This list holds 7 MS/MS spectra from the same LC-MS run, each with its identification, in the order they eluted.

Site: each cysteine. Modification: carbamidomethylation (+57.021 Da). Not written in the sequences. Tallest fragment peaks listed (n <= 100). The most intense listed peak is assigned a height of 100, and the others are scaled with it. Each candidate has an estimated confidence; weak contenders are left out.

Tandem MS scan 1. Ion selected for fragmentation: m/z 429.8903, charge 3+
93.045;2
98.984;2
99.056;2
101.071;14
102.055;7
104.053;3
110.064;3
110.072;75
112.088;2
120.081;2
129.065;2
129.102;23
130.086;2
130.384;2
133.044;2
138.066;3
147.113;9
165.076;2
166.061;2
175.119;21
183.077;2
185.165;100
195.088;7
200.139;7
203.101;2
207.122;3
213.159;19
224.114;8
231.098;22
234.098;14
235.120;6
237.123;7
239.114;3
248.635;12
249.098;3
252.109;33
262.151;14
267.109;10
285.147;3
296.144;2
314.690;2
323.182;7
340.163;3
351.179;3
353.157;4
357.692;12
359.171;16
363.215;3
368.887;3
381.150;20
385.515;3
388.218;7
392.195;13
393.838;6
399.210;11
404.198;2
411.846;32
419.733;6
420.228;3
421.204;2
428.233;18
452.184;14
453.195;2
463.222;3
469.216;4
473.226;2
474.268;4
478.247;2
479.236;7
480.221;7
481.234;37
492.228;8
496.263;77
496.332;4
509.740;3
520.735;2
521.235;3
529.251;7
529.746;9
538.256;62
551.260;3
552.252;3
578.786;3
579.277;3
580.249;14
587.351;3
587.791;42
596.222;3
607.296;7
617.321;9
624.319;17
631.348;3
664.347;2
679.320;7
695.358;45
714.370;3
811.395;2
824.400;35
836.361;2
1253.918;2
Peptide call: IVGGHEAQPHSR, 99%
What each peak is: 101.071 Imm-Q, 102.055 Imm-E, 110.072 Imm-H, 112.088 Imm-R-NH3, 175.119 y1, 185.165 a2, 195.088 internal GH, 207.122 internal PH-CO, 213.159 b2, 235.120 internal PH, 239.114 internal HE-CO, 248.635 y4++, 249.098 internal HE-H2O, 252.109 internal GGH, 262.151 y2, 267.109 internal HE, 340.163 y9+++, 351.179 internal VGGH, 359.171 y10+++, 381.150 internal GGHE, 392.195 y11+++, 399.210 y3, 478.247 y4-H2O, 479.236 y4-NH3, 481.234 y8++, 496.263 y4, 509.740 y9++, 529.251 y10-H2O++, 529.746 y10-NH3++, 538.256 y10++, 578.786 y11-H2O++, 579.277 y11-NH3++, 587.791 y11++, 607.296 y5-NH3, 624.319 y5, 664.347 b7, 695.358 y6, 824.400 y7

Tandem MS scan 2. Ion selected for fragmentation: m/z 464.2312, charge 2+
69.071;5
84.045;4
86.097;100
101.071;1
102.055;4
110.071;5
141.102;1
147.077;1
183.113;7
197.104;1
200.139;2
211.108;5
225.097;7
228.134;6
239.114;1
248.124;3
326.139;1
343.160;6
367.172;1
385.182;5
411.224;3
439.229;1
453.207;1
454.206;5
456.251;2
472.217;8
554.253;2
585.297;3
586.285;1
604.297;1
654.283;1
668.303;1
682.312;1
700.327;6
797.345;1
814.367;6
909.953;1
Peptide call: INDISHTQ, 99%
What each peak is: 84.045 Imm-Q-NH3, 86.097 Imm-L/I, 101.071 Imm-Q, 110.071 Imm-H, 147.077 y1, 197.104 internal SH-CO, 200.139 a2, 211.108 b2-NH3, 225.097 internal SH, 228.134 b2, 239.114 internal HT, 248.124 y2, 326.139 b3-NH3, 343.160 b3, 367.172 y3-H2O, 385.182 y3, 439.229 internal ISHT, 453.207 internal DISH, 454.206 y4-H2O, 456.251 b4, 472.217 y4, 585.297 y5, 682.312 y6-H2O, 700.327 y6, 797.345 y7-NH3, 814.367 y7

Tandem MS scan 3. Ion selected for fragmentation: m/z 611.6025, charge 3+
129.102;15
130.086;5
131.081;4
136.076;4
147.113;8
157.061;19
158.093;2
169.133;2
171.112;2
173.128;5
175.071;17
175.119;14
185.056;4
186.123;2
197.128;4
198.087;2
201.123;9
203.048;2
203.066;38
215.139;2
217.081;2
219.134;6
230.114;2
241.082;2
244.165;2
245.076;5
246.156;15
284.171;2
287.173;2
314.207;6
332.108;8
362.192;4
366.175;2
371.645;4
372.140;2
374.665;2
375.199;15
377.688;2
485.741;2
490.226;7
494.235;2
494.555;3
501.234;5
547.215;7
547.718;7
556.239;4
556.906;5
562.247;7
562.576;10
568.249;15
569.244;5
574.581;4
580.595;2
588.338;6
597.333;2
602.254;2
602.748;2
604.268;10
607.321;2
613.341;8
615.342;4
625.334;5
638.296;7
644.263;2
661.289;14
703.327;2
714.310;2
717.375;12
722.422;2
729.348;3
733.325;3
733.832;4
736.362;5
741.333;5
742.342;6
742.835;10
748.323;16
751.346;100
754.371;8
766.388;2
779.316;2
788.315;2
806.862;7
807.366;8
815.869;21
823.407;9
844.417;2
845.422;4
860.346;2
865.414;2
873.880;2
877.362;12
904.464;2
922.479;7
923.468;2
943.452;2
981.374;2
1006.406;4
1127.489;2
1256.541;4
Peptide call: SDEPERIEESGNDEAR, 99%
What each peak is: 158.093 y1-NH3, 175.071 a2, 175.119 y1, 185.056 b2-H2O, 203.066 b2, 217.081 internal ES, 245.076 internal DE, 246.156 y2, 332.108 b3, 374.665 y7++, 375.199 y3, 490.226 y4, 501.234 y13+++, 604.268 y5, 625.334 internal PERIE, 638.296 y11++, 644.263 y6-NH3, 661.289 y6, 714.310 b6, 742.342 y13-H2O++, 742.835 y13-NH3++, 748.323 y7, 751.346 y13++, 754.371 internal PERIEE, 806.862 y14-H2O++, 807.366 y14-H2O++ isotope, 815.869 y14++, 877.362 y8, 1006.406 y9

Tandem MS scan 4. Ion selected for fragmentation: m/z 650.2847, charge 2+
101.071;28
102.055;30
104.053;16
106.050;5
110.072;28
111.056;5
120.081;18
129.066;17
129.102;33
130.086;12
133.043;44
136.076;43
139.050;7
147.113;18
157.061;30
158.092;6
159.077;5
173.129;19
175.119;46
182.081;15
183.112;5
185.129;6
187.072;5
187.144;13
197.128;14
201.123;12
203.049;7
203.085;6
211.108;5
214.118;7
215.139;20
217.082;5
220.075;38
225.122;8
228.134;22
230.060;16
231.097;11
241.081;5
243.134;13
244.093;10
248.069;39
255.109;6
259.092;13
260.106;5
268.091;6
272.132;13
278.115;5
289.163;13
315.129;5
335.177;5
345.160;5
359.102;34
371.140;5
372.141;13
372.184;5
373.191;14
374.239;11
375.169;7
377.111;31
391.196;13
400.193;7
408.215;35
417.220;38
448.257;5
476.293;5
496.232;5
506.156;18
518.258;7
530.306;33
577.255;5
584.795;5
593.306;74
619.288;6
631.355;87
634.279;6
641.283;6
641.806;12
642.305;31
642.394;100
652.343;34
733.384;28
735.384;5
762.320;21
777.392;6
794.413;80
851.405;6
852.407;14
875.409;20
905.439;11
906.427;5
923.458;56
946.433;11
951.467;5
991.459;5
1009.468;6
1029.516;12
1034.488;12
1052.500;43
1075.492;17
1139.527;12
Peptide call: CSEEYTIQNR, 99%
What each peak is: 101.071 Imm-Q, 102.055 Imm-E, 133.043 a1, 136.076 Imm-Y, 158.092 y1-NH3, 175.119 y1, 187.144 internal TI-CO, 197.128 internal TI-H2O, 215.139 internal TI, 217.082 internal SE, 220.075 a2, 230.060 b2-H2O, 231.097 internal EE-CO, 241.081 internal EE-H2O, 248.069 b2, 259.092 internal EE, 272.132 y2-NH3, 289.163 y2, 359.102 b3-H2O, 377.111 b3, 400.193 y3-NH3, 417.220 y3, 506.156 b4, 530.306 y4, 631.355 y5, 641.283 parent-H2O++, 777.392 y6-NH3, 794.413 y6, 905.439 y7-H2O, 906.427 y7-NH3, 923.458 y7, 1034.488 y8-H2O, 1052.500 y8, 1139.527 y9

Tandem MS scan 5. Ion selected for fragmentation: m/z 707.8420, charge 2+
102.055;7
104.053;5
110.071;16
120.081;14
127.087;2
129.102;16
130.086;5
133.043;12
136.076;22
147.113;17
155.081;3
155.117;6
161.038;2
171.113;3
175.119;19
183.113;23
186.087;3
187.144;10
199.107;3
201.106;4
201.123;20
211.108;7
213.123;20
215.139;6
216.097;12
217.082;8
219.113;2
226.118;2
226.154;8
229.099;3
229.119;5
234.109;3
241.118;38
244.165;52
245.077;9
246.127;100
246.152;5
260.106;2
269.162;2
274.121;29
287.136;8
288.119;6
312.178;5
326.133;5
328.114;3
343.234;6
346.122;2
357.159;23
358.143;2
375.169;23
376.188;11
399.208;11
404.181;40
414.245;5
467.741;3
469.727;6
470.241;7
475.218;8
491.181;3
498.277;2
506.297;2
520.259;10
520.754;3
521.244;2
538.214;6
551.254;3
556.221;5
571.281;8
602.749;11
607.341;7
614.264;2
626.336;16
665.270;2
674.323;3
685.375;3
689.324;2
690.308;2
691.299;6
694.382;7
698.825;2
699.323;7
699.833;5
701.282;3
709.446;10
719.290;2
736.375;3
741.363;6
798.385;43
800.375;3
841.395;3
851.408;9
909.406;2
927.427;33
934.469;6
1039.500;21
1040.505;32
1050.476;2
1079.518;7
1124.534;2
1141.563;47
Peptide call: CITLEGDQVSHR, 99%
What each peak is: 102.055 Imm-E, 110.071 Imm-H, 133.043 a1, 175.119 y1, 187.144 internal IT-CO, 215.139 internal IT, 246.127 a2, 274.121 b2, 312.178 y2, 357.159 b3-H2O, 375.169 b3, 399.208 y3, 470.241 b4-H2O, 498.277 y4, 520.754 y9++, 571.281 y10++, 626.336 y5, 674.323 b6, 699.323 parent-NH3++, 741.363 y6, 798.385 y7, 909.406 y8-H2O, 927.427 y8, 1040.505 y9, 1124.534 y10-NH3, 1141.563 y10

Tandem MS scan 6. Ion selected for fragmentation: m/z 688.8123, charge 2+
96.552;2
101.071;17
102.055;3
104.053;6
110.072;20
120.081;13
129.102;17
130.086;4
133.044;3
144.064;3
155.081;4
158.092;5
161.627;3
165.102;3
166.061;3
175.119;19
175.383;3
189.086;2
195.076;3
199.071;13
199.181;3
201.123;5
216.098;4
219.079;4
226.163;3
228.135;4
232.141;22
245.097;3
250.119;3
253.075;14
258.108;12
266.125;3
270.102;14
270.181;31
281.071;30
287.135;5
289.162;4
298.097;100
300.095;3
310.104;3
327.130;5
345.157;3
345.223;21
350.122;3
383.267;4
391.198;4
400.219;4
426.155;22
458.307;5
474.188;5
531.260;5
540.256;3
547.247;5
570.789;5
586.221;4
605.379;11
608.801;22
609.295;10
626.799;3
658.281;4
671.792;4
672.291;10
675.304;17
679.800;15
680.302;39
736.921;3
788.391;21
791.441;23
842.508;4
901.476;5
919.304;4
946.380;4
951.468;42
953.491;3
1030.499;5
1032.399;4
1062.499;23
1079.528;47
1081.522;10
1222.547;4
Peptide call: CHQCGEFIIGR, 99%
What each peak is: 101.071 Imm-Q, 102.055 Imm-E, 110.072 Imm-H, 120.081 Imm-F, 133.044 a1, 158.092 y1-NH3, 175.119 y1, 232.141 y2, 266.125 internal HQ, 270.102 a2, 298.097 b2, 345.223 y3, 426.155 b3, 458.307 y4, 531.260 y9-H2O++, 605.379 y5, 608.801 y10++, 679.800 parent-H2O++, 680.302 parent-NH3++, 791.441 y7, 919.304 b7, 951.468 y8, 1032.399 b8, 1062.499 y9-NH3, 1079.528 y9

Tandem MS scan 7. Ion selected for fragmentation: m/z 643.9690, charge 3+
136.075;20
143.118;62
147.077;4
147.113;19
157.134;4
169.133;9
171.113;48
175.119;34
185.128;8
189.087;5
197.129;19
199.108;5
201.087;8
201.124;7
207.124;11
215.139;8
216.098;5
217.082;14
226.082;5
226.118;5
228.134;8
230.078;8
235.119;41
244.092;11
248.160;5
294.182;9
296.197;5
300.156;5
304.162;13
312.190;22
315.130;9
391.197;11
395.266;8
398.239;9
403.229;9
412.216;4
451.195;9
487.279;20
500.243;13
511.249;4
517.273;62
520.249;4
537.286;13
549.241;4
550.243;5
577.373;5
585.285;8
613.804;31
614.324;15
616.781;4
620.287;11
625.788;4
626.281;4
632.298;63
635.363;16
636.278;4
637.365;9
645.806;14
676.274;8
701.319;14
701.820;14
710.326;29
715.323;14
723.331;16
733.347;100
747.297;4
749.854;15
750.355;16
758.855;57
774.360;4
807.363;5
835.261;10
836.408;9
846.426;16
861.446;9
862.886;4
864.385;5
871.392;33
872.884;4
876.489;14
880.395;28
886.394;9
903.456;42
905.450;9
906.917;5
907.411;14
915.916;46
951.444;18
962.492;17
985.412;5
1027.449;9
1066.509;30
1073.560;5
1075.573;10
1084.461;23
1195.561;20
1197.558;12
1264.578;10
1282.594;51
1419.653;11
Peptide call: VAENPHSEYGLTDNVER, 99%
What each peak is: 136.075 Imm-Y, 143.118 a2, 171.113 b2, 175.119 y1, 189.087 internal SE-CO, 197.129 internal LT-H2O, 201.087 internal AE, 207.124 internal PH-CO, 215.139 internal LT, 216.098 internal EN-CO, 217.082 internal SE, 226.082 internal EN-H2O, 230.078 internal DN, 235.119 internal PH, 244.092 internal EN, 300.156 b3, 304.162 y2, 315.130 internal AEN, 403.229 y3, 451.195 internal PHSE, 500.243 y4-NH3, 511.249 b5, 517.273 y4, 632.298 y5, 701.319 y12-H2O++, 701.820 y12-NH3++, 710.326 y12++, 733.347 y6, 749.854 y13-H2O++, 750.355 y13-H2O++ isotope, 758.855 y13++, 807.363 y14-NH3++, 846.426 y7, 864.385 b8, 871.392 y15-H2O++, 880.395 y15++, 903.456 y8, 906.917 y16-H2O++, 907.411 y16-NH3++, 915.916 y16++, 1027.449 b9, 1066.509 y9, 1084.461 b10, 1195.561 y10, 1197.558 b11, 1264.578 y11-H2O, 1282.594 y11, 1419.653 y12

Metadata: The sample material stems from Homo sapiens. Experimental condition: material: peripheral blood mononuclear cell nuclear extract; treatment: none (nuclear proteome); extract: nuclear extract, FASP digest; method: label-free, UPS2 spike-in. The technique used to fragment the peptides was HCD.